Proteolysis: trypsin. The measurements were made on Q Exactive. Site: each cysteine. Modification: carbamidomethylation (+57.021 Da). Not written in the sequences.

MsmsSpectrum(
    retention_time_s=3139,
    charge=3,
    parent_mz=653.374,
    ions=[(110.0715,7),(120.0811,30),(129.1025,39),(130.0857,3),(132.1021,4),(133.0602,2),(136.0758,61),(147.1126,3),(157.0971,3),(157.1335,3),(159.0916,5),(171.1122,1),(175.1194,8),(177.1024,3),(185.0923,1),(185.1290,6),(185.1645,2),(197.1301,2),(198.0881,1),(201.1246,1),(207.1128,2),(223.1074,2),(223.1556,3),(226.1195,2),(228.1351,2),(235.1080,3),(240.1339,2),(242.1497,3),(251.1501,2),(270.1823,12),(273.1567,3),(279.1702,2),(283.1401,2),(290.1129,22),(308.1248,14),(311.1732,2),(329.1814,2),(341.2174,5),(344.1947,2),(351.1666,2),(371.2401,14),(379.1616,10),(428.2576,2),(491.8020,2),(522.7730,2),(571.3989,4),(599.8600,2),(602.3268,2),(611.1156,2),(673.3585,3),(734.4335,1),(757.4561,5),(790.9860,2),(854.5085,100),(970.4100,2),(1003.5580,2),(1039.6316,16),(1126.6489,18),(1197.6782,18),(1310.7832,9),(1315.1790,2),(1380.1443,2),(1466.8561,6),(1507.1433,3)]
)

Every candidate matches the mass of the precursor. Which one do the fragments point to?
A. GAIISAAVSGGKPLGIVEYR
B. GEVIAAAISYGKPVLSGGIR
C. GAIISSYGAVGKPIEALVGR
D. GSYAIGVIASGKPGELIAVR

Best fit: D
How many b and y ions does each candidate match? 2 for A, 1 for B, 6 for C and 12 for D.

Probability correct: 0.99
Peak identities: 175.1194 (y1); 571.3989 (y5); 757.4561 (y7); 854.5085 (y8); 491.8020 (y9++); 1039.6316 (y10); 1126.6489 (y11); 1197.6782 (y12); 1310.7832 (y13); 1466.8561 (y15); 308.1248 (b3); 379.1616 (b4); 290.1129 (b3-H2O); 351.1666 (a4); 129.1025 (internal GV-CO); 157.0971 (internal GV); 157.1335 (internal AI-CO); 171.1122 (internal IG); 185.1290 (internal AI); 207.1128 (internal YA-CO); 235.1080 (internal YA); 242.1497 (internal AIG); 270.1823 (internal IGV); 273.1567 (internal SGK); 329.1814 (internal IASG); 341.2174 (internal AIGV); 344.1947 (internal ASGK); 136.0758 (immonium Y)